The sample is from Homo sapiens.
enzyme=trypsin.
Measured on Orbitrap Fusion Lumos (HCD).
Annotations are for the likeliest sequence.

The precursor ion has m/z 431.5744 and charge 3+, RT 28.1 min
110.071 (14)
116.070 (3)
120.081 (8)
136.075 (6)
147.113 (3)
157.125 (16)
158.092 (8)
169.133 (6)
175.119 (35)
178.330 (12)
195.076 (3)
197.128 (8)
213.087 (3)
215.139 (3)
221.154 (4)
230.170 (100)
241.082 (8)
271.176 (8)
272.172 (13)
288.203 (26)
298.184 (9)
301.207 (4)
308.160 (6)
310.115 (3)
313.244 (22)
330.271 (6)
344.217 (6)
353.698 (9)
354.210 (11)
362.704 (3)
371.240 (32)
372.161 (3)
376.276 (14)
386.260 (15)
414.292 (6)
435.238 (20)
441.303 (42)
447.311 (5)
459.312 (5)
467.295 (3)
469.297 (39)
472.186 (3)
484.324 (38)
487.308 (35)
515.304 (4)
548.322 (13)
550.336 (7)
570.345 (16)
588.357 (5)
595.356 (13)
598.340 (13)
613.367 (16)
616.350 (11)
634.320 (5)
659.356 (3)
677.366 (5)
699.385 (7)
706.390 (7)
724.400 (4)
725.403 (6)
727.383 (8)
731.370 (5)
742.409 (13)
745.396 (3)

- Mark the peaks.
  175.119 y1, 288.203 y2, 435.238 y3, 548.322 y4, 677.366 y5, 487.308 b2, 616.350 b3, 745.396 b4, 158.092 y1-NH3, 271.176 y2-NH3, 371.240 y3-CH4SO, 484.324 y4-CH4SO, 613.367 y5-CH4SO, 659.356 y5-H2O, 742.409 y6-CH4SO, 469.297 b2-H2O, 598.340 b3-H2O, 727.383 b4-H2O, 459.312 a2, 588.357 a3, 230.170 tag ion

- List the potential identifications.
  {"EK(tmt)EELM(ox)LR": 0.99}

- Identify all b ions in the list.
  b2, b3 and b4.

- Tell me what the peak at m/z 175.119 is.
  m/z 175.119 is assigned as y1, that is, the last residue (R), charge 1+.